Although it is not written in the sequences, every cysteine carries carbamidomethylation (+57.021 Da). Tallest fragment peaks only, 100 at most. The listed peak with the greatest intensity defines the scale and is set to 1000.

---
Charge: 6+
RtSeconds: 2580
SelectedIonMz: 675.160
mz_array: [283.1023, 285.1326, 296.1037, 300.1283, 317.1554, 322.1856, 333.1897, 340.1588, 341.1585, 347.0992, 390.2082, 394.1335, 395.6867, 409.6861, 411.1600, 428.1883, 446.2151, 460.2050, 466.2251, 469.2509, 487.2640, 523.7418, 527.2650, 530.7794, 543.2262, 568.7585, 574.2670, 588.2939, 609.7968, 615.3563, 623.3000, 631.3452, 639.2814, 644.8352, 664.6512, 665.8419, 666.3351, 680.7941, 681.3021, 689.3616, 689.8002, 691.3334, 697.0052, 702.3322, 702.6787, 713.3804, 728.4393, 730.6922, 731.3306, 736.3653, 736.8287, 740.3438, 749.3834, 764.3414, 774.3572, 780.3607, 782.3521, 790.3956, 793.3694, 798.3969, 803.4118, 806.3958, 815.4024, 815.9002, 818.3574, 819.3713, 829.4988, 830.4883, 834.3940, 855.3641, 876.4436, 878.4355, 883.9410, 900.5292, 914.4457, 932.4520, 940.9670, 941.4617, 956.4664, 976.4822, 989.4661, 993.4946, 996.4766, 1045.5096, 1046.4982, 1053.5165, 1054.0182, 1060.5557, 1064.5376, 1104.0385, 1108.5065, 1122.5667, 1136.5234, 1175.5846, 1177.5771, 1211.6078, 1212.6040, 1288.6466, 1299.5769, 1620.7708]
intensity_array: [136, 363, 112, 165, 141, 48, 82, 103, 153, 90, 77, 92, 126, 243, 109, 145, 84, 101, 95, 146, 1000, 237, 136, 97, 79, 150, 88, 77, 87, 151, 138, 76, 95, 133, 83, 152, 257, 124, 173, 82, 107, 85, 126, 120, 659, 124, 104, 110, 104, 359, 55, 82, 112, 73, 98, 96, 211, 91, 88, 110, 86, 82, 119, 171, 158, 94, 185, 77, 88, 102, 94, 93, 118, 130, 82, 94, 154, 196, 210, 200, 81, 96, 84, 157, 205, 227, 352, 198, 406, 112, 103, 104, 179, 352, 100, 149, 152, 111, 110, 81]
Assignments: 283.1023: b3-NH3+; 300.1283: b3+; 333.1897: y2+; 340.1588: int. NQP; 341.1585: int. PGW; 347.0992: int. GEC; 390.2082: y3+; 411.1600: b4-NH3+; 428.1883: b4+; 469.2509: y4-H2O+; 487.2640: y4+; 530.7794: y9++; 588.2939: y10++; 615.3563: y5+; 644.8352: y11++; 681.3021: int. PQNHGF; 702.3322: b13++; 702.6787: y18+++; 728.4393: y6+; 736.3653: y19+++; 782.3521: b14++; 806.3958: y14-H2O++; 815.4024: y14++; 815.9002: y14++ isotope; 829.4988: y7+; 834.3940: b8-NH3+; 855.3641: b15-NH3++; 883.9410: y15++; 900.5292: y8+; 932.4520: y16-NH3++; 940.9670: y16++; 941.4617: y16++ isotope; 996.4766: y17-NH3++; 1053.5165: y18++; 1054.0182: y18++ isotope; 1060.5557: y9+; 1104.0385: y19++; 1175.5846: y10+; 1288.6466: y11+
Peptide: GQNQPVLNHQTGECYITPQNHGFHIDCATLKPGWK
Probability: 99%
Alternatives: n/a
PTMs: only the fixed ones; Formula: C177H265N53O53S2; Intensity explained: 48%; Backbone bonds with an ion: 19 of 34; Protein: Carbamoyl phosphate synthase arginine-specific large chain (PHATRDRAFT_24195, B7GEG8); Residues: 271-305; Measured neutral mass: 4044.916 Da; Order taken from the database: G1-N3, P5-E13, Y15-I16, P18-Q19, G22-H24, W34-K35

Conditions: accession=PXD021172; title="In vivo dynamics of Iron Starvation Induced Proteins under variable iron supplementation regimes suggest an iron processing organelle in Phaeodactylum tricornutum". Organism(s): Phaeodactylum tricornutum. Conditions of this sample: material: cells. Cleavage enzyme: trypsin. Run on Q Exactive Plus.